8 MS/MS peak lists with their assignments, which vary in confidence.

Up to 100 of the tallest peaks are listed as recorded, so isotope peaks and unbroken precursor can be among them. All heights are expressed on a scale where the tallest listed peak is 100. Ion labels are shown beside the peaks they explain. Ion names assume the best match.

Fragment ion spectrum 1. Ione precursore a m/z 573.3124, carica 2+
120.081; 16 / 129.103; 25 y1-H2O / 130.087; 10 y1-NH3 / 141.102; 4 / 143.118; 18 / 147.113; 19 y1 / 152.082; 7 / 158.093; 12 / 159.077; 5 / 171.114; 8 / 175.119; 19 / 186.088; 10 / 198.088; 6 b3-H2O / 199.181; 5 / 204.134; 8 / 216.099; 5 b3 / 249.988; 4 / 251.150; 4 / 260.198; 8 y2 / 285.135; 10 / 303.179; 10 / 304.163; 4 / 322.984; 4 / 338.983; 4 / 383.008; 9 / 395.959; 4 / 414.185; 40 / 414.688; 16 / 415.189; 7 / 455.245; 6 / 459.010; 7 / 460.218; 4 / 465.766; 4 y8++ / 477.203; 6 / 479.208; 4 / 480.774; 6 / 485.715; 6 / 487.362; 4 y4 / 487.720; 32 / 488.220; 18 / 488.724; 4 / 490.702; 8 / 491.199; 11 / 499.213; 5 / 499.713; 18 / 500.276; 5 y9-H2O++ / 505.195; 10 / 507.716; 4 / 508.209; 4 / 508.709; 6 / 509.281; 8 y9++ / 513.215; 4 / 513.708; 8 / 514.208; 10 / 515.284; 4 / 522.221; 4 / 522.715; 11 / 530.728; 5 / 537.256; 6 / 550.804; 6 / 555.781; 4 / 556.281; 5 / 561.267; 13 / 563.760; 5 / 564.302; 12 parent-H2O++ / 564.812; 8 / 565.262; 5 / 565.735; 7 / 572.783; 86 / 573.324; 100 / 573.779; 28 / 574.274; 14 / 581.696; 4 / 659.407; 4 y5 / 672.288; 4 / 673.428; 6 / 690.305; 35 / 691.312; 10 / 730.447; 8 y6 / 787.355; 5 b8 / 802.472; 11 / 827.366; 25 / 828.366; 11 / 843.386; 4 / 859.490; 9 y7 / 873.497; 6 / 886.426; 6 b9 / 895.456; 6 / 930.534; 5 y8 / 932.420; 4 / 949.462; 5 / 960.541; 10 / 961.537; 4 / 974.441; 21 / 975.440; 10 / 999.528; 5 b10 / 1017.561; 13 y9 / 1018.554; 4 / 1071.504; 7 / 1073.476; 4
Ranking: {"AGSAEAD(cam)KVIK": 0.35, "AGSAE(cam)ADKVIK": 0.10, "AGSAEADK(cam)VIK": 0.10, "(cam)-AGSAEADKVIK": 0.05, "other": 0.40}
Same sequence; the site is what is uncertain.

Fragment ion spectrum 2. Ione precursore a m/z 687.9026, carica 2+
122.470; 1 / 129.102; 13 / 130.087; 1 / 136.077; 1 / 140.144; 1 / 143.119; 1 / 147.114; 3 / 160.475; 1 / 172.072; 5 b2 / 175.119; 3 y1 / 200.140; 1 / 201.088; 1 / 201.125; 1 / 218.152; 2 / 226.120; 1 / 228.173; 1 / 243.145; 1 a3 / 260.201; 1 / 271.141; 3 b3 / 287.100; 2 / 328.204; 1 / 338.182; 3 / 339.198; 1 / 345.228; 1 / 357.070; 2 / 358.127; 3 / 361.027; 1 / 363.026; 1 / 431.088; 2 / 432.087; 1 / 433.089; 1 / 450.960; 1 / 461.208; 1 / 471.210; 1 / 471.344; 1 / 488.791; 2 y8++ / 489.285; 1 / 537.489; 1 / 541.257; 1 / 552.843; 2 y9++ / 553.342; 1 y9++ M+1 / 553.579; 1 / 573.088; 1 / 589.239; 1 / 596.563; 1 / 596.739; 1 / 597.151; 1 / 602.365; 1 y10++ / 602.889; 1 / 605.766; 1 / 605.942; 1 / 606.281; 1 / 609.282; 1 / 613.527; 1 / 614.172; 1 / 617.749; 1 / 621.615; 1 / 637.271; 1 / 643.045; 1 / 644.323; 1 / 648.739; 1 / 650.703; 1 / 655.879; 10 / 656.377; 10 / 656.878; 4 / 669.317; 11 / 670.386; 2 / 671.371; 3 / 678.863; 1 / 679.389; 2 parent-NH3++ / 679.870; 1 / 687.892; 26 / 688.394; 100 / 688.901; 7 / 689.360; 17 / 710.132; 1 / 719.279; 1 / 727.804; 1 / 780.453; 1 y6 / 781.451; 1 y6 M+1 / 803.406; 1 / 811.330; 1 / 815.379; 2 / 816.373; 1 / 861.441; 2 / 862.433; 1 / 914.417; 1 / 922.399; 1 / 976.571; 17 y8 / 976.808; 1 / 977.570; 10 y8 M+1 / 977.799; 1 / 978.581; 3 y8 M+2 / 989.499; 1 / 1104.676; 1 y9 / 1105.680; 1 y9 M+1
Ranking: {"GNVKPVHQLLNR": 0.50, "GNVKPVH(cam)QLLGR": 0.10, "other": 0.40}
More than one sequence is compatible with the scan.

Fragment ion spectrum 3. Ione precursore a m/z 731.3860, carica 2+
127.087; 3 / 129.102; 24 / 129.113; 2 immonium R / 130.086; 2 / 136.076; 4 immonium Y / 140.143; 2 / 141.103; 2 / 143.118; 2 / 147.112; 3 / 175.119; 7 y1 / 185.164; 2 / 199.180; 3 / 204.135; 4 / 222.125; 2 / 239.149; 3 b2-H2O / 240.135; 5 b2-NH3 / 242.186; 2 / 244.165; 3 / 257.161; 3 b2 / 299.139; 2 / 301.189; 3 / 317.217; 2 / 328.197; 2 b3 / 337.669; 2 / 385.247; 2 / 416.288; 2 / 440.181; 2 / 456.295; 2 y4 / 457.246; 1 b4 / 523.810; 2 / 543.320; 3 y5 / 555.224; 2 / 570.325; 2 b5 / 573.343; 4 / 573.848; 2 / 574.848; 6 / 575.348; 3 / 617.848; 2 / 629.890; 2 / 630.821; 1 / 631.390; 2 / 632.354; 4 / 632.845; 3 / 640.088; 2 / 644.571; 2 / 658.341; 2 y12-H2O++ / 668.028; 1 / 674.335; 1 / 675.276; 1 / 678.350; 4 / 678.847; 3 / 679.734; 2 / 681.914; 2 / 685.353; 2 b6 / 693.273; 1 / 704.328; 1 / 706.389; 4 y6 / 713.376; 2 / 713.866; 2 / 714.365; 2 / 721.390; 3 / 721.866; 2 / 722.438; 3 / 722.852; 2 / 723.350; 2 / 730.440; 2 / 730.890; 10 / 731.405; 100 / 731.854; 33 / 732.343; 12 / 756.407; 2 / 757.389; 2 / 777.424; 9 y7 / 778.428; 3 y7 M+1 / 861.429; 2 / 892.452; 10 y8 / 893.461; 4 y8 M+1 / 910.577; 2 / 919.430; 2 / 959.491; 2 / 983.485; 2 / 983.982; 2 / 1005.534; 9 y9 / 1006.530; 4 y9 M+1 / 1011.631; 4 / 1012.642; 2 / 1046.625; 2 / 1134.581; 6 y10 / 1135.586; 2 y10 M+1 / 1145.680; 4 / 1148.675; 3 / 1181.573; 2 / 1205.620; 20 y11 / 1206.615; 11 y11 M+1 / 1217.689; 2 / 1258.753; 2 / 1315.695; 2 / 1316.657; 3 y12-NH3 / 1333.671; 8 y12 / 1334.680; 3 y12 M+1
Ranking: {"KQAELDAYSAPIR": 0.99}

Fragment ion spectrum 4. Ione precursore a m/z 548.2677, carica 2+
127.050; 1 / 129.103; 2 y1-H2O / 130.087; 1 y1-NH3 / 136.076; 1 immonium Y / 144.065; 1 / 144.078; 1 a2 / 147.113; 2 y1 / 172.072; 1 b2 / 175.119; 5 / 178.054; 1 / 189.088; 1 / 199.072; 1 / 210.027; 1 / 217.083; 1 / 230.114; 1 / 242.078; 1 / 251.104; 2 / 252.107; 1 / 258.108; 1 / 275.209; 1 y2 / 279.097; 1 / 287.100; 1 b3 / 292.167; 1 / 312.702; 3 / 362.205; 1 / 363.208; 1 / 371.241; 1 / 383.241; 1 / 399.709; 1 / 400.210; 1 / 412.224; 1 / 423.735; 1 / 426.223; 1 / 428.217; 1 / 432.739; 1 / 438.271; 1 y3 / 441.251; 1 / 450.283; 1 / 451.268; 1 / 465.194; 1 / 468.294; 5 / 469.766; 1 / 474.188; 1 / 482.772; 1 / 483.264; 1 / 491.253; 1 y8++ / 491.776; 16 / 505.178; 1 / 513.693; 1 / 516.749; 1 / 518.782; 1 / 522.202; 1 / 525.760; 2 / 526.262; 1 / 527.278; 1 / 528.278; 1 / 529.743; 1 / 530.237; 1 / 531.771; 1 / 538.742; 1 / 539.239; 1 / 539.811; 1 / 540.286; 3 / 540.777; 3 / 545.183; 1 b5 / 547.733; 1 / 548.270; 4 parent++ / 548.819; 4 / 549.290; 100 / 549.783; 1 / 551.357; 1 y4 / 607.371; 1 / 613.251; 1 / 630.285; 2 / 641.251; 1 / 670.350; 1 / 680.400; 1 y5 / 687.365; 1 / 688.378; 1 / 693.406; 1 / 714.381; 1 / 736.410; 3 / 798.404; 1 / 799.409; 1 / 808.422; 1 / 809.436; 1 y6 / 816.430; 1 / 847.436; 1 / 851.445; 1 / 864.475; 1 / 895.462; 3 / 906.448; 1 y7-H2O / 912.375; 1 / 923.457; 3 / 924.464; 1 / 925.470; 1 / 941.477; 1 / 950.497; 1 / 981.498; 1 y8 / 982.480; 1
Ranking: {"(cam)-GGDEELYKK": 0.35, "other": 0.65}

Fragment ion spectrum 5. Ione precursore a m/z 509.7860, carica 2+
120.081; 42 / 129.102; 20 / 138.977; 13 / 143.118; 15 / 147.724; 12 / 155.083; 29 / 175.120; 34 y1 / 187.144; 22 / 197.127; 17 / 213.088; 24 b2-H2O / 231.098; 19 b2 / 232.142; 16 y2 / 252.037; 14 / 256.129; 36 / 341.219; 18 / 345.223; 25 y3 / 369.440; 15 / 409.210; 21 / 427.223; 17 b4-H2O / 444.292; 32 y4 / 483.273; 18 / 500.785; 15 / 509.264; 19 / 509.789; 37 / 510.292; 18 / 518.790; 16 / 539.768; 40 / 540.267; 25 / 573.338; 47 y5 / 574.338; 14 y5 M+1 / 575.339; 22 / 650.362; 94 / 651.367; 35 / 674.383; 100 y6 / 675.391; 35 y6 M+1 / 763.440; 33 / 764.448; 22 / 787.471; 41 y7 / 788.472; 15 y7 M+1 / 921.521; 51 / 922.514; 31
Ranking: {"ETLTEVLGR selected as M+1": 0.99}

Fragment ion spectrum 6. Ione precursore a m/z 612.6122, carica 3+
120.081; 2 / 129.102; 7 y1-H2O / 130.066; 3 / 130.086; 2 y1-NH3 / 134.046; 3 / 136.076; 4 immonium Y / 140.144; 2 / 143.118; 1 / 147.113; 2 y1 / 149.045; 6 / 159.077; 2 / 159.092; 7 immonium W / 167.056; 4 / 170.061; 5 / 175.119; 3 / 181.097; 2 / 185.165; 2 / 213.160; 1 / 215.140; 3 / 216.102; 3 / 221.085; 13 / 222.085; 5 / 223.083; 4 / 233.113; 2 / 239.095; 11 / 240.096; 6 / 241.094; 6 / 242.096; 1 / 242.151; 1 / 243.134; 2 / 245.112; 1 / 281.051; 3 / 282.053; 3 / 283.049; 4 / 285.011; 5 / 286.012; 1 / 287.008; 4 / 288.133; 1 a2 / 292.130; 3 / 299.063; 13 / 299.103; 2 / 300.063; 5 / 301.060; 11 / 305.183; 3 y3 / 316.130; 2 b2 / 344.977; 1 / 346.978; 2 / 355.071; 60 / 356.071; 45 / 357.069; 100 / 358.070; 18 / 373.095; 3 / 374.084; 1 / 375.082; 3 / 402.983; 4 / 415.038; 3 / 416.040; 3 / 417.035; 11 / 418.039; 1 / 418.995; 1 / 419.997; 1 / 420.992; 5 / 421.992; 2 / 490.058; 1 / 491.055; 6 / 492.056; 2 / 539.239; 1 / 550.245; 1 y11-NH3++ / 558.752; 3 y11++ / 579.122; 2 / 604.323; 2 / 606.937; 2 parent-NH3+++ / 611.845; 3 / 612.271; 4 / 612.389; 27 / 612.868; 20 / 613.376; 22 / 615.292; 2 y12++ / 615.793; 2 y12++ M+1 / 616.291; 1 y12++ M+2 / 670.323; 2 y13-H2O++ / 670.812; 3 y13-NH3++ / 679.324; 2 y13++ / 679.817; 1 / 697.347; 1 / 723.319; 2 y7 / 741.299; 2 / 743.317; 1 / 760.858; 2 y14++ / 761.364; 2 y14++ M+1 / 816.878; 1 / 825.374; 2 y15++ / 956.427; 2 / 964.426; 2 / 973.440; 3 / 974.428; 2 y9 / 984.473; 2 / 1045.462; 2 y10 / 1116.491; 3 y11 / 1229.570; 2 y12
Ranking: {"WEYQIAANHSESDGTK": 0.90}

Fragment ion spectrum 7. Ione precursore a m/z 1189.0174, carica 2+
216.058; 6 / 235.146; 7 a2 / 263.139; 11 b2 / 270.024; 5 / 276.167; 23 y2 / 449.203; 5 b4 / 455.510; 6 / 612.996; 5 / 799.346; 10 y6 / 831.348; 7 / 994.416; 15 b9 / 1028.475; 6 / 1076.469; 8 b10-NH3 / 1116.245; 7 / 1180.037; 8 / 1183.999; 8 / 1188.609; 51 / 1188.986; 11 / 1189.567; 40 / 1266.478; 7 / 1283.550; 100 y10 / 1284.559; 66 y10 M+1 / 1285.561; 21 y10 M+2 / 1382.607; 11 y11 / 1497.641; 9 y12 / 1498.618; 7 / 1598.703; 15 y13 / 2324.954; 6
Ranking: {"YVADSNQTDVPC(cam)NLC(cam)TFDTR selected as M+1": 0.90}

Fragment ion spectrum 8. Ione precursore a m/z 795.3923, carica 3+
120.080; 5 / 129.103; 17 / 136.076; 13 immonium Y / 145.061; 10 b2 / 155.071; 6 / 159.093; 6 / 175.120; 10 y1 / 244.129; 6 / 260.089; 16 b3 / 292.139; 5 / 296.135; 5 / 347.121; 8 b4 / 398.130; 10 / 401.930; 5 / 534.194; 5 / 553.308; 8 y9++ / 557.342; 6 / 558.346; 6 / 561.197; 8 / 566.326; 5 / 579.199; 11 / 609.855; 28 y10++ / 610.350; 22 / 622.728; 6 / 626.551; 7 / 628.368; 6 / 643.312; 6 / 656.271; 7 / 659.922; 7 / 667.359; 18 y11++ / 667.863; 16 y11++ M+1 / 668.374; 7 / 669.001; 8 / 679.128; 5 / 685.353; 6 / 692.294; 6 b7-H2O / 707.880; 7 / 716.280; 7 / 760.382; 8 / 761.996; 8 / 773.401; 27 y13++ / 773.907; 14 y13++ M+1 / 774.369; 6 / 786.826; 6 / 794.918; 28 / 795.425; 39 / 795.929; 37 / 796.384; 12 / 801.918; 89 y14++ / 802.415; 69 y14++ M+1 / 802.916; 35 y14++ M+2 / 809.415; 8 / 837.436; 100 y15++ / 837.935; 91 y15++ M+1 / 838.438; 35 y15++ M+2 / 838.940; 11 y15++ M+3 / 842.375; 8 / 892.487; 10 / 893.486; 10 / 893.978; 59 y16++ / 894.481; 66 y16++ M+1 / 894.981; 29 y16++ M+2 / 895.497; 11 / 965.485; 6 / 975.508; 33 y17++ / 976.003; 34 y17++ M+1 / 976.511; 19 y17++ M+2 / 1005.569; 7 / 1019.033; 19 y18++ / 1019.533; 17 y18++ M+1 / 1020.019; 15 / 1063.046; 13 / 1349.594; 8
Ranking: {"SGDSSYLAGPDDIYVSPSQIRR selected as M+1": 0.99}

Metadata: The peptides come from proteins digested with trypsin. Spectra were acquired by HCD fragmentation; the instrument was LTQ Orbitrap Elite.